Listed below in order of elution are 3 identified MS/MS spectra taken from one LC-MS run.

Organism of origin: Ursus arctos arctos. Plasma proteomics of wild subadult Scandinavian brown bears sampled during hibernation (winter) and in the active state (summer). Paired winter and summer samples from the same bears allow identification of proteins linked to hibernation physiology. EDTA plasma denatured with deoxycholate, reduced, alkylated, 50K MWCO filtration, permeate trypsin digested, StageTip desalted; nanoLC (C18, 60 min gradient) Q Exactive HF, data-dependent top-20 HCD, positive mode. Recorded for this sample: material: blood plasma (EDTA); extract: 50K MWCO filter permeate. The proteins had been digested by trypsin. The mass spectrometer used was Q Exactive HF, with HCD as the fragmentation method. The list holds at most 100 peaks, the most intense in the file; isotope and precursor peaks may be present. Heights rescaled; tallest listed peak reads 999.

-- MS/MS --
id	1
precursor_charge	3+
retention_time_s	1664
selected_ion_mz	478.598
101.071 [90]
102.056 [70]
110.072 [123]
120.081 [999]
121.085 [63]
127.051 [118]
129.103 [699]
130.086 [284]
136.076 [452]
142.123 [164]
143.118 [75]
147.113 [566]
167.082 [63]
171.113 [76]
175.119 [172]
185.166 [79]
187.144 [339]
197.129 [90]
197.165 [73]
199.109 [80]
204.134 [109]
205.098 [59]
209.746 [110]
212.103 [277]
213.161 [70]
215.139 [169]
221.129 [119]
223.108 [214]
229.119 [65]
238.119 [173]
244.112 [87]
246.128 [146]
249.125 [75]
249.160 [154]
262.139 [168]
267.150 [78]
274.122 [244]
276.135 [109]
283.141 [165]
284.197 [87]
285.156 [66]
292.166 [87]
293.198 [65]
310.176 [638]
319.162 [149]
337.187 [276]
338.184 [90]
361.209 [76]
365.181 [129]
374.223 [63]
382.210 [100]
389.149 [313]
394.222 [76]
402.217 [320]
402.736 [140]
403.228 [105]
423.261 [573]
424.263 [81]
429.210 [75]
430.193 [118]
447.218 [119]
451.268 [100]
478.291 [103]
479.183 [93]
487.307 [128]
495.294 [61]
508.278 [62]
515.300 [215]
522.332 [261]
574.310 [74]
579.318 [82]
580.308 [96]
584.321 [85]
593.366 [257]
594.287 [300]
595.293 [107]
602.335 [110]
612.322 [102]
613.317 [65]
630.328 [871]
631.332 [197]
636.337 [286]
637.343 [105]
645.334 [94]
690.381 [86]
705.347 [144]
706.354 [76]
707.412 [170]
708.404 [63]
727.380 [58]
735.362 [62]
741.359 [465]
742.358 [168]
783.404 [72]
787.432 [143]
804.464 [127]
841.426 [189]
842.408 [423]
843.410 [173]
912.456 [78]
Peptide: KIC[Carbamidomethyl]LDPNAVLYK
Match probability: 0.99
Alternatives: none
Intensity explained: 45%
Bond coverage: 9 of 11
Explained peaks:
129.103,y1-H2O+
130.086,y1-NH3+
136.076,immonium Y
147.113,y1+
283.141,internal PNA
284.197,internal AVL
285.156,internal NAV
292.166,y2-H2O+
310.176,y2+
374.223,a3+
382.210,internal PNAV
389.149,internal C[Carbamidomethyl]LD
394.222,y7-NH3++
402.217,b3+
402.736,y7++
423.261,y3+
424.263,y3+ isotope
487.307,a4+
495.294,internal PNAVL
508.278,y9-NH3++
515.300,b4+
522.332,y4+
593.366,y5+
602.335,a5+
612.322,b5-H2O+
630.328,b5+
631.332,b5+ isotope
690.381,y6-NH3+
707.412,y6+
727.380,b6+
787.432,y7-NH3+
804.464,y7+
841.426,b7+
912.456,b8+

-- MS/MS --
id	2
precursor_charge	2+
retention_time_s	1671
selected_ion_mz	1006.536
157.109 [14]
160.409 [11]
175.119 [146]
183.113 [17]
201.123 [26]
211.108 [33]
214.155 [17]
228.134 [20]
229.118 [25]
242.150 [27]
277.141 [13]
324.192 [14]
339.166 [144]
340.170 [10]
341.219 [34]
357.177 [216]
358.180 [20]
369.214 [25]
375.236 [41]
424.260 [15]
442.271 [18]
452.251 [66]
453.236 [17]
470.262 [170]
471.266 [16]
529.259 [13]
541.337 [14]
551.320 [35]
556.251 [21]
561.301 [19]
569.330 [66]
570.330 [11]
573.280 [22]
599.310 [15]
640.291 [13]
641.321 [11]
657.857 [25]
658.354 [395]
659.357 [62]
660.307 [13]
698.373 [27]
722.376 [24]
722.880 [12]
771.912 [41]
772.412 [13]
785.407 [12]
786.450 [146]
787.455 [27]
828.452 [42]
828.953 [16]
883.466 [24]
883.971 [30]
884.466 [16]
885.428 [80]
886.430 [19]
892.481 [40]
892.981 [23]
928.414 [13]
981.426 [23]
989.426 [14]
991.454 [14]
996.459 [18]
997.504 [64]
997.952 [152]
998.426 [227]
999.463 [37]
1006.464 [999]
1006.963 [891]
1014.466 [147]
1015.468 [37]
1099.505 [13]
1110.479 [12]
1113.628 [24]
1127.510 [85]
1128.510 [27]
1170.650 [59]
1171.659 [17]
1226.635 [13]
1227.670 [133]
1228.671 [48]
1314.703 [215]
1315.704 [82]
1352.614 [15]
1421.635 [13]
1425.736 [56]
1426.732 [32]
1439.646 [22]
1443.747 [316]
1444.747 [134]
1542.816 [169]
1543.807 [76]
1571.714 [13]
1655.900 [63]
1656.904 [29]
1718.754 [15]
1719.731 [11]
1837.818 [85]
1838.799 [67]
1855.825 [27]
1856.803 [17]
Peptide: EVQLVESEGDLVKPGGSLR
Match probability: 0.90
Alternatives: none
Intensity explained: 41%
Bond coverage: 8 of 18
Explained peaks:
157.109,y1-H2O+
175.119,y1+
201.123,a2+
211.108,b2-H2O+
214.155,internal QL-CO
228.134,internal VQ
229.118,b2+
242.150,internal QL
339.166,b3-H2O+
340.170,b3-H2O+ isotope
341.219,internal VQL
357.177,b3+
358.180,b3+ isotope
375.236,y3+
452.251,b4-H2O+
453.236,b4-NH3+
470.262,b4+
471.266,b4+ isotope
541.337,a5+
551.320,b5-H2O+
569.330,b5+
570.330,b5+ isotope
657.857,y13++
698.373,b6+
722.376,y14++
722.880,y14++ isotope
771.912,y15++
772.412,y15++ isotope
785.407,b7+
828.452,y16++
828.953,y16++ isotope
883.971,y17-NH3++
884.466,y17-NH3++ isotope
892.481,y17++
892.981,y17++ isotope
1227.670,y12+
1228.671,y12+ isotope
1314.703,y13+
1315.704,y13+ isotope
1425.736,y14-H2O+
1426.732,y14-H2O+ isotope
1443.747,y14+
1444.747,y14+ isotope
1542.816,y15+
1543.807,y15+ isotope
1655.900,y16+
1656.904,y16+ isotope

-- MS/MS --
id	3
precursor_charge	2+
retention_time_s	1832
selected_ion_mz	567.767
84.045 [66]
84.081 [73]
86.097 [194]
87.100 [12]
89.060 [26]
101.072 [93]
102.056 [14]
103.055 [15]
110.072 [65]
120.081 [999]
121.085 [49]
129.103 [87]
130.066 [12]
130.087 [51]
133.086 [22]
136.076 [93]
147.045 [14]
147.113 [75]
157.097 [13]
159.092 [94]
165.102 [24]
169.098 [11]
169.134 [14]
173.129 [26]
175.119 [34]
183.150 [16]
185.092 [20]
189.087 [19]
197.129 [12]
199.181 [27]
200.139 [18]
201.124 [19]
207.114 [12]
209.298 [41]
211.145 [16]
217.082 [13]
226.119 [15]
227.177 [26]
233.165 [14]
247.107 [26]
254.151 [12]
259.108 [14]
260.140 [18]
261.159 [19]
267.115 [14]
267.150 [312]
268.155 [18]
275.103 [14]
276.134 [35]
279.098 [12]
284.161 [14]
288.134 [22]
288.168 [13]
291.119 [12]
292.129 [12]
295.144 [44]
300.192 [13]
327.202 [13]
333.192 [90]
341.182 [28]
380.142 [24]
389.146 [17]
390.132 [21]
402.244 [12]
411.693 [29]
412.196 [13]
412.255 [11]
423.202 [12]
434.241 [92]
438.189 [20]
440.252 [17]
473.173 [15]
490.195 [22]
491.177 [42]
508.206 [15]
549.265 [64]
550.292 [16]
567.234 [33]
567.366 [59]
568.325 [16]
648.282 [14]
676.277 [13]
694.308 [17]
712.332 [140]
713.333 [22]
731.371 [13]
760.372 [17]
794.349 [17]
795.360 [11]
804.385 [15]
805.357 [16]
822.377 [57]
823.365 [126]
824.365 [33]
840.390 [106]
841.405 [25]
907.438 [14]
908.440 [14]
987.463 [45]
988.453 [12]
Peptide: FFQYDTWK
Match probability: 0.99
Alternatives: none
Intensity explained: 68%
Bond coverage: 7 of 7
Explained peaks:
84.045,immonium Q-NH3
84.081,immonium K-NH3
101.072,immonium Q
120.081,immonium F
121.085,immonium F isotope
129.103,y1-H2O+
130.087,y1-NH3+
136.076,immonium Y
147.113,y1+
159.092,immonium W
189.087,internal DT-CO
217.082,internal DT
260.140,internal TW-CO
267.150,a2+
268.155,a2+ isotope
276.134,internal FQ
279.098,internal YD
288.134,internal TW
292.129,internal QY
295.144,b2+
333.192,y2+
411.693,y6-H2O++
412.196,y6-H2O++ isotope
423.202,b3+
434.241,y3+
508.206,internal QYDT
549.265,y4+
712.332,y5+
713.333,y5+ isotope
822.377,y6-H2O+
823.365,y6-NH3+
824.365,y6-NH3+ isotope
840.390,y6+
987.463,y7+